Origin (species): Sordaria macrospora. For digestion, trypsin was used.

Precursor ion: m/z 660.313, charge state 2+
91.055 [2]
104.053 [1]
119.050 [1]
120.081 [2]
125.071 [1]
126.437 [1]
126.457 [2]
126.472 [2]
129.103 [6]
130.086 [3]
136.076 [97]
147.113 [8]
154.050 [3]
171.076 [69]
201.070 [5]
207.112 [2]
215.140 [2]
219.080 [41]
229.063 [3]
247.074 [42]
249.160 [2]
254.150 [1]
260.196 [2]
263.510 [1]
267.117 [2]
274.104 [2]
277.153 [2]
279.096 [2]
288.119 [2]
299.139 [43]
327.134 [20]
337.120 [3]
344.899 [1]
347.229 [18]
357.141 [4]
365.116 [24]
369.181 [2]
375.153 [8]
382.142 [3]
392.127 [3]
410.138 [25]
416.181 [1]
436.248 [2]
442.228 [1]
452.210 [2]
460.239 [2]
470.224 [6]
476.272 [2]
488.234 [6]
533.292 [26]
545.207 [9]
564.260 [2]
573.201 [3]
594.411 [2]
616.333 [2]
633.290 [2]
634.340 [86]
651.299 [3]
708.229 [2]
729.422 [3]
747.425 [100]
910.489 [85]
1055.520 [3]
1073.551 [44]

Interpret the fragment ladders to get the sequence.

The precursor m/z of 660.313 at charge 2+ translates to a neutral mass of 1318.611 Da.

y series read C-terminus first; origin at water plus a proton (19.018):
y1 147.113: +128.095 = K
y2 260.196: +113.083 = L/I
y3 347.229: +87.033 = S
y4 476.272: +129.043 = E
y5 533.292: +57.020 = G
y6 634.340: +101.048 = T
y7 747.425: +113.085 = L/I
y8 910.489: +163.064 = Y
y9 1073.551: +163.062 = Y
From: last y ion; to: whole peptide (MH+); difference: 246.07 = a gap that fits D + M (order open)

Starting from a proton (1.007), the b series reads from the N-terminus:
b2 247.074: +246.067 = a gap that fits D + M (order open)
b3 410.138: +163.064 = Y
b4 573.201: +163.063 = Y

These singly charged ions give only part of the sequence: [246.067]YYLTGESLK. L stands for leucine or isoleucine, which have the same mass.

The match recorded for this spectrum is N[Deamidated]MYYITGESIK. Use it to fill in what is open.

The gap of 246.067 is N[Deamidated]M, calculated 246.067.
Total: 1318.612 Da calculated, 1318.611 Da from the precursor.

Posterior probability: 99%
Explained peaks:
104.053,imm(M)
129.103,y1-H2O
130.086,y1-NH3
136.076,imm(Y)
147.113,y1
215.140,IT internal
219.080,a2
229.063,b2-H2O
247.074,b2
249.160,YI-CO internal
260.196,y2
274.104,GES internal
277.153,YI internal
288.119,TGE internal
299.139,YY-CO internal
327.134,YY internal
347.229,y3
375.153,TGES internal
382.142,a3
392.127,b3-H2O
410.138,b3
476.272,y4
533.292,y5
545.207,a4
573.201,b4
616.333,y6-H2O
634.340,y6
747.425,y7
910.489,y8
1073.551,y9